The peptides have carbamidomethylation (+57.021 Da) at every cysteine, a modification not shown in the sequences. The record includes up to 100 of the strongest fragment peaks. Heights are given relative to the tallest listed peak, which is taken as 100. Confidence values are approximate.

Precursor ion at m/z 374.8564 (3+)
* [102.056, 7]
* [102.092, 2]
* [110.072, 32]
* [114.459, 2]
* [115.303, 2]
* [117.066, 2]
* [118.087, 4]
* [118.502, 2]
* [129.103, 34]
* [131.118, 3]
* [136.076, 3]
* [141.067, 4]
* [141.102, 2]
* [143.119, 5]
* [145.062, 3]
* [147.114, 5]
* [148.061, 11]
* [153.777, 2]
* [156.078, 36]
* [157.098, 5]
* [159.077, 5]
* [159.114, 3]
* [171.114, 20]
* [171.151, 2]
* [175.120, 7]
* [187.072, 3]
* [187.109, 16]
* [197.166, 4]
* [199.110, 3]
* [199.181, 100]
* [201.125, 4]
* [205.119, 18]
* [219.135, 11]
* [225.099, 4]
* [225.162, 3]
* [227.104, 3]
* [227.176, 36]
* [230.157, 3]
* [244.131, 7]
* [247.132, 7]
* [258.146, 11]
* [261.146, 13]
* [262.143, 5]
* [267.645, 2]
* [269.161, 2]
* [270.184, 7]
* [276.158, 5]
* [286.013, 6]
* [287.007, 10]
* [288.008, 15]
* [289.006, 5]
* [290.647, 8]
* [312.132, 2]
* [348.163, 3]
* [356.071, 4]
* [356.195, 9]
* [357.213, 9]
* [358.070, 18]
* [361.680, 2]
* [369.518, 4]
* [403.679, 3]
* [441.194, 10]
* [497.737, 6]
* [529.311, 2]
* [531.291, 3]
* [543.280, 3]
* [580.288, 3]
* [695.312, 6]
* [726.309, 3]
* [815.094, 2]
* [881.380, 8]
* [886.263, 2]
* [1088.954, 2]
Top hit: KLGEDSHSLH
Estimated confidence: very high
Precursor error: +0.7 ppm | Share of listed intensity explained: 24% | Taxon: Marchantia polymorpha | Termini: one end was not made by the enzyme | Stretches of unproven order: G3-E4
Fragment matches: y(1) = 156.078, y(2) = 269.161, y(3) = 356.195, y(4) 2+ = 247.132, y(5) = 580.288, y(5) 2+ = 290.647, y(6) = 695.312, y(6) 2+ = 348.163, y(8) = 881.380, y(8) 2+ = 441.194, y(9) 2+ = 497.737, b(5) = 543.280, y(7)-H2O 2+ = 403.679, b(2)-NH3 = 225.162, b(3)-H2O 2+ = 141.102, SHS internal = 312.132, Imm-E = 102.056, Imm-H = 110.072

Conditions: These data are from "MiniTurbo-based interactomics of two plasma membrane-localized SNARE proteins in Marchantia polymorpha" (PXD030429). The analysed material came from Marchantia polymorpha. Proteins were proteolysed with trypsin. The peptide ions were fragmented by HCD; the mass spectrometer was Q Exactive.